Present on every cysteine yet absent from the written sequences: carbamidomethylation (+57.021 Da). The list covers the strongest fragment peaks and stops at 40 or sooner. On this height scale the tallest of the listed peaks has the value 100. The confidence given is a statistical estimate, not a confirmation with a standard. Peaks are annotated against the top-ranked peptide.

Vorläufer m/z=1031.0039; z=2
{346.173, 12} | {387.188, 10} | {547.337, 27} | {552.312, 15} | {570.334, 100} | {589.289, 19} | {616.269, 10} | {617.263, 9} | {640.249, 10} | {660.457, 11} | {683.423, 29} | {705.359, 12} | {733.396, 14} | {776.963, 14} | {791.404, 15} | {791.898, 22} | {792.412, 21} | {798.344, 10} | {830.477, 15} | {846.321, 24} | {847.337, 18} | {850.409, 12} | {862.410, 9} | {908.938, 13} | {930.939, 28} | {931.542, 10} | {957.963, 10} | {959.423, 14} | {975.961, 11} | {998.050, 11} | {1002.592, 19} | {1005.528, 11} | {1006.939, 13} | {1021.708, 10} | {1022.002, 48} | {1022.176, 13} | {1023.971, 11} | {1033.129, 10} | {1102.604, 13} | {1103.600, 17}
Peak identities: 570.334 is y5 | 683.423 is y6 +L | 830.477 is y7 +F | 1102.604 is y10 +SAN | 791.898 is y14^2+ | 930.939 is y16^2+ +YD | 616.269 is b5 | 846.321 is b7 +DD | 959.423 is b8 +L | 346.173 is b3-18 | 1022.002 is precursor-18^2+ | 387.188 is DLSA internal | 1103.600 is y10 M+1
Call: ISYDHDDLSANFLPANLR
Probability correct: 90%
Alternatives: nothing close
Elemental formula: C91H137N25O30
Precursor mass error: -1.5 ppm
Intensity explained: 49%
Bonds covered: 8 of 17
Measured neutral mass: 2059.993 Da
Stretches of unproven order: I1-S2, Y3-D4, S9-N11, P14-R18

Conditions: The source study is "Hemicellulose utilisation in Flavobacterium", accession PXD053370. The biological material was derived from Flavobacterium sp. F52. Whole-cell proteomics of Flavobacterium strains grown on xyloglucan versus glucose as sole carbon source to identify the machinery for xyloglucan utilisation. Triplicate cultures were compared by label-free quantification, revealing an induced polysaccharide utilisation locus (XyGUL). Proteins were proteolysed with trypsin. Spectra from Orbitrap Fusion.